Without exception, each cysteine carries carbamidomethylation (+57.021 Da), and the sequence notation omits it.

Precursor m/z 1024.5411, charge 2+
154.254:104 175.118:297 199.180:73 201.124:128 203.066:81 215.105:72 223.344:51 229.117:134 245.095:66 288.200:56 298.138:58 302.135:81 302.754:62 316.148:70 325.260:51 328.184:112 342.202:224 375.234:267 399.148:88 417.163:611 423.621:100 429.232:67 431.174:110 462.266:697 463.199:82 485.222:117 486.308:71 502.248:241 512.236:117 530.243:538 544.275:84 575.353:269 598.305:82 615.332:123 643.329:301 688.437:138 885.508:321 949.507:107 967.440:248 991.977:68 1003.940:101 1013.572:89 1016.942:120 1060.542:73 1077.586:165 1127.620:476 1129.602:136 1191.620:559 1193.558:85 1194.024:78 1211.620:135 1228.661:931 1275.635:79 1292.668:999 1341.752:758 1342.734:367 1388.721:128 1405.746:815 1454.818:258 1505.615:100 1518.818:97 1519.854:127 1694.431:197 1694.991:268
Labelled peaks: 175.118 (y1 +R), 288.200 (y2 +I), 375.234 (y3 +S), 462.266 (y4 +S), 575.353 (y5 +L), 688.437 (y6 +L), 949.507 (y8 +NM[+15.9949]), 1077.586 (y9 +Q), 1191.620 (y10 +N), 1292.668 (y11 +T), 1405.746 (y12 +L), 1518.818 (y13 +L), 203.066 (b2 +SD), 302.135 (b3 +V), 417.163 (b4 +D), 530.243 (b5 +L), 643.329 (b6 +L), 885.508 (y8-CH4SO), 1013.572 (y9-CH4SO), 1060.542 (y9-NH3), 1127.620 (y10-CH4SO), 1228.661 (y11-CH4SO), 1275.635 (y11-NH3), 1341.752 (y12-CH4SO), 1388.721 (y12-NH3), 399.148 (b4-H2O), 512.236 (b5-H2O), 502.248 (a5), 615.332 (a6), 201.124 (internal LS), 229.117 (internal DL), 328.184 (internal VDL), 342.202 (internal DLL)
First choice: SDVDLLLTNQNM[+15.9949]LLSSIR, 99%
Mods: oxidation on M12
Theoretical neutral mass: 2047.0620 Da
Share of listed intensity explained: 74%
Backbone bonds with an ion: 15 of 17
Protein's organism: Drosophila melanogaster
Measured neutral mass: 2047.068 Da
Stretches of unproven order: S1-D2, N11-M12

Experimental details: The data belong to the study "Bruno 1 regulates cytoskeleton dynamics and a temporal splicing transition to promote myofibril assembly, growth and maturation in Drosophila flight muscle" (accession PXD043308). Organism: Drosophila melanogaster. Sample details: material: flight muscle. Digested with trypsin. Acquisition: HCD on Q Exactive HF.